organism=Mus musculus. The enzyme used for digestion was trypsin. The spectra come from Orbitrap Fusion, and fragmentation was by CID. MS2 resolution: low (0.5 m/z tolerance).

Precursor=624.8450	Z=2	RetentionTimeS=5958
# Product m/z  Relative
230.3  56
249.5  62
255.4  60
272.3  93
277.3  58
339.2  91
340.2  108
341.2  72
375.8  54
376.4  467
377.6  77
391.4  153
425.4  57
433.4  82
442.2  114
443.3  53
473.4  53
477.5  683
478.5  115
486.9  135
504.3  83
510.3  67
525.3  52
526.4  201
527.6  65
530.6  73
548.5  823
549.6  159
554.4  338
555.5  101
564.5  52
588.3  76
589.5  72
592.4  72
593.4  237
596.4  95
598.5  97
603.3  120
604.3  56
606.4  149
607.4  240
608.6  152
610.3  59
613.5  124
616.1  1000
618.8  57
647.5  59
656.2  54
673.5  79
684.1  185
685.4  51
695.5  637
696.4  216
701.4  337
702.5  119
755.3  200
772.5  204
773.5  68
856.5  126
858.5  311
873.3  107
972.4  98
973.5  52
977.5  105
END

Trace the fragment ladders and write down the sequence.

With m/z 624.8450 and charge 2+, the precursor has a neutral mass of 1247.675 Da.

With water plus a proton (19.018) as the starting point, the y ladder from the C-terminus reads:
y1 376.4: +357.4 = K(+229.16)
y2 477.5: +101.1 = T
y3 548.5: +71.0 = A
y4 695.5: +147.0 = F
y5 858.5: +163.0 = Y
The last y ion falls 390.2 short of MH+, which corresponds to unidentified residues

The b-ion series, read from the N-terminus, with a start of 1.007 (one proton):
b2 277.3: +276.3 = possibly E + F, or E + M(+15.99), or L/I + Y
b3 391.4: +114.1 = N
b4 554.4: +163.0 = Y
b5 701.4: +147.0 = F
b6 772.5: +71.1 = A
Taking water and the last b ion from MH+ leaves 458.2 = possibly K(+229.16) + T

Result: (276.3 Da)NYFATK[TMT6plex], incomplete where a mass is shown.

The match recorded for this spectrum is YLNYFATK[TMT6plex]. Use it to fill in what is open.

276.3 = YL (calculated 276.147)
The whole peptide comes to 1247.675 Da, against 1247.675 measured.

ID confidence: 0.99
Peak labels:
mz,ion
376.4,y1
477.5,y2
548.5,y3
695.5,y4
858.5,y5
486.9,y6++
277.3,b2
391.4,b3
554.4,b4
701.4,b5
772.5,b6
755.3,b6-NH3
856.5,b7-NH3
526.4,a4
673.5,a5
616.1,p-H2O++
377.6,y1 13C
478.5,y2 13C
549.6,y3 13C
555.5,b4 13C
696.4,y4 13C
702.5,b5 13C
773.5,b6 13C